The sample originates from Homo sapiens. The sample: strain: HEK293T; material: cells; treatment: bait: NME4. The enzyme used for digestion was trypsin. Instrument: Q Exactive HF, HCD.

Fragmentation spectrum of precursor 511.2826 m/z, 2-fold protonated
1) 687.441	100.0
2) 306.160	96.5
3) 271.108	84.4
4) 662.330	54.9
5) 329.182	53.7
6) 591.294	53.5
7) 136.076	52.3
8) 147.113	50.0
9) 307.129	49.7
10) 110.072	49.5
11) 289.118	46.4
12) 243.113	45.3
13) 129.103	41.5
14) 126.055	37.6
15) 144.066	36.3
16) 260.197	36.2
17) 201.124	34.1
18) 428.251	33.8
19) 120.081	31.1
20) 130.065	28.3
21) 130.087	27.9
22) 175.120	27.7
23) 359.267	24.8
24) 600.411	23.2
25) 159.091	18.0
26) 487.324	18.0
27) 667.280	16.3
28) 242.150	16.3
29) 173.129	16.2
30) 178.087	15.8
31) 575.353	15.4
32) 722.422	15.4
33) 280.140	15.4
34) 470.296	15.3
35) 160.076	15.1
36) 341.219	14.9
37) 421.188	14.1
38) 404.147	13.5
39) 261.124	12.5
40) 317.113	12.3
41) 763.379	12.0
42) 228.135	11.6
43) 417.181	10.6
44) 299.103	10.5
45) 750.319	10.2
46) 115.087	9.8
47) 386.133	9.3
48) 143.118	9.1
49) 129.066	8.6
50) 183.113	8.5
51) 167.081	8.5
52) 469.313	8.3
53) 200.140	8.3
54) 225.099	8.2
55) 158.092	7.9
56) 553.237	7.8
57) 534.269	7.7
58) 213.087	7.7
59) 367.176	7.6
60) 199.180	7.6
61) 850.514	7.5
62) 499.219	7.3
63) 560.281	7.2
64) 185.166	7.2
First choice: (ac)-EYSLQVLK
Certainty: 75%
Measured neutral mass: 1020.551 Da
Matched peaks: {"y1-H2O": 129.103, "y1-NH3": 130.087, "Y immonium": 136.076, "a1": 144.066, "y1": 147.113, "y2": 260.197, "a2": 307.129, "b2-H2O": 317.113, "internal SLQ": 329.182, "internal LQV": 341.219, "y3": 359.267, "b3-H2O": 404.147, "internal SLQV": 428.251, "y4-H2O": 469.313, "y4-NH3": 470.296, "y4": 487.324, "y5": 600.411, "y6": 687.441, "y7": 850.514}